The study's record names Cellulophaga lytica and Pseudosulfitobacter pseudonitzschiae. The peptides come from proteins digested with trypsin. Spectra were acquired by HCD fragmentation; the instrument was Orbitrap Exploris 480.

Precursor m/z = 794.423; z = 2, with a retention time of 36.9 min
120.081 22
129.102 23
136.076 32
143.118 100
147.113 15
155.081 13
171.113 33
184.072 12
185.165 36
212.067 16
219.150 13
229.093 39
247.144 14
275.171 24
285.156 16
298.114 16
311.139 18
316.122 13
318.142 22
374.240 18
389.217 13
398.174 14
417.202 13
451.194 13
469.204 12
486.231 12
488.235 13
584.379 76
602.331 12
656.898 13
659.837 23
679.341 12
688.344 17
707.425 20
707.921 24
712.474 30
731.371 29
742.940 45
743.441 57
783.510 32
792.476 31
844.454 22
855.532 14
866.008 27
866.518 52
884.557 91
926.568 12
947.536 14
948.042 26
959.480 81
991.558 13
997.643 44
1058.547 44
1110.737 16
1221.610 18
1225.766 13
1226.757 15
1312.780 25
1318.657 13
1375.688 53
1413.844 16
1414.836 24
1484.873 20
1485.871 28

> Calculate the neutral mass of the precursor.
1586.831 Da = 2 × (m/z − 1.00728).

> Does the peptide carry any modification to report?
No, nothing to report.

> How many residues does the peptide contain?
14 residues.

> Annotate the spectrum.
602.331 y5, 731.371 y6 +E, 844.454 y7 +I, 959.480 y8 +D, 1058.547 y9 +V, 1221.610 y10 +Y, 1318.657 y11 +P, 659.837 y11++, 1375.688 y12 +G, 688.344 y12++, 679.341 y12-H2O++, 185.165 a2, 136.076 immonium Y

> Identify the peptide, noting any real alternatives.
VIGPYVDIEQLEGR 99%

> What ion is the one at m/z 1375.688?
Peak at m/z 1375.688, assigned y12: the last 12 residues (GPYVDIEQLEGR), charge 1+.

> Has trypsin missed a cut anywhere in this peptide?
It has none.